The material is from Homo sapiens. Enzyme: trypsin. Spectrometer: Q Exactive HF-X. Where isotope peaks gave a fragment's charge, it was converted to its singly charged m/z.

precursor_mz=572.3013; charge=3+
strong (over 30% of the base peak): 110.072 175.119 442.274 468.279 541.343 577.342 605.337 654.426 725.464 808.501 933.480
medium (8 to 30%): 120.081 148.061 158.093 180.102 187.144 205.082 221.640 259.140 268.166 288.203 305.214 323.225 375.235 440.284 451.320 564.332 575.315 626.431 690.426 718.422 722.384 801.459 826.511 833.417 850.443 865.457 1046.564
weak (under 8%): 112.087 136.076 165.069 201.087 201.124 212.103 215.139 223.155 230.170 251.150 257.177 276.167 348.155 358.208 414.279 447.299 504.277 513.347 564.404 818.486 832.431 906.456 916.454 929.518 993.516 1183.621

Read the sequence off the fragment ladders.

For precursor m/z 572.3013 and charge 3+: neutral mass 1713.882 Da.

Take water plus a proton (19.018) as the start and read the y series from the C-terminus:
y1 175.119: +156.101 = R
y2 276.167: +101.048 = T
y3 375.235: +99.068 = V
y4 504.277: +129.042 = E
y5 575.315: +71.038 = A
y6 722.384: +147.069 = F
y7 850.443: +128.059 = Q
Going from the last y ion to the whole peptide (MH+): 864.45 = unidentified residues

b ladder, starting at 1.007 for a proton, read from the N-terminus:
b1 468.279: +467.272 = Y with the terminal +304.21
b2 605.337: +137.058 = H
b3 718.422: +113.085 = L/I
b4 865.457: +147.035 = M(+15.99)
b5 993.516: +128.059 = Q

The peptide comes out as (+304.21)-YHLM(+15.99)QFAEVTR, calculated mass 1713.883 Da. These steps cannot tell L from I.

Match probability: 0.99
Fragment assignments:
- y1, 175.119
- y2, 276.167
- y3, 375.235
- y4, 504.277
- y5, 575.315
- y6, 722.384
- y7, 850.443
- b1, 468.279
- b2, 605.337
- b3, 718.422
- b4, 865.457
- b5, 993.516
- y1-NH3, 158.093
- y2-NH3, 259.140
- y3-NH3, 358.208
- y7-H2O, 832.431
- y7-NH3, 833.417
- y8-CH4SO, 933.480
- y9-CH4SO, 1046.564
- y10-CH4SO, 1183.621
- b4-CH4SO, 801.459
- b5-CH4SO, 929.518
- a1, 440.284
- a2, 577.342
- a3, 690.426
- internal AE, 201.087
- internal VT, 201.124
- internal HL-CO, 223.155
- internal HL, 251.150
- internal FAE, 348.155
- imm. H, 110.072
- imm. R-NH3, 112.087
- imm. F, 120.081
- imm. Y, 136.076
- intact tag, 305.214